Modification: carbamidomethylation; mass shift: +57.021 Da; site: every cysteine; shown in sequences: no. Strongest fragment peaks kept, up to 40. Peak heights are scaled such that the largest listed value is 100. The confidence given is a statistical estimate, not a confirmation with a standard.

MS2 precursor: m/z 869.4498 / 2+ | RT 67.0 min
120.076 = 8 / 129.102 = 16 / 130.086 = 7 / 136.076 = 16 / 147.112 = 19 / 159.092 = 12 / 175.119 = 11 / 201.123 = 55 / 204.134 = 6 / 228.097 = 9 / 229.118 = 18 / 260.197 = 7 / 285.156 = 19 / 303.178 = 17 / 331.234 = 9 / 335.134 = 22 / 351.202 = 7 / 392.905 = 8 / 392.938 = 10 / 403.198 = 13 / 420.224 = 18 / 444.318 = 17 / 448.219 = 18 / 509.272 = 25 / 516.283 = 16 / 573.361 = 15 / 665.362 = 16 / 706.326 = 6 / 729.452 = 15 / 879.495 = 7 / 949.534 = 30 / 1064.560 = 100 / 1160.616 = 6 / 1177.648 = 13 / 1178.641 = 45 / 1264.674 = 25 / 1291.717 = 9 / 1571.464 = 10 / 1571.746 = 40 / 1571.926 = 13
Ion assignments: 1064.560 y10; 201.123 a2; 949.534 y9; 1264.674 y12; 147.112 y1; 229.118 b2; 444.318 y4; 136.076 imm(Y); 129.102 y1-H2O; 729.452 y7; 573.361 y5; 1177.648 y11; 331.234 y3; 260.197 y2; 130.086 y1-NH3; 1160.616 y11-NH3
Best hit: DLSGTSLN(+0.98)GYGVELALK
Estimated probability: 0.99
Intensity explained: 50%
Source protein: Putative udp-glucose glycoprotein:glucosyltransferase (A0A3Q0KM82)
Residues: 253-269
Species: Schistosoma mansoni
Measured neutral mass: 1736.885 Da

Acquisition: Organism of origin: Schistosoma mansoni. Experimental condition: material: esophageal fragment; time: adult, 45 days after mouse infection. Digestion enzyme: trypsin.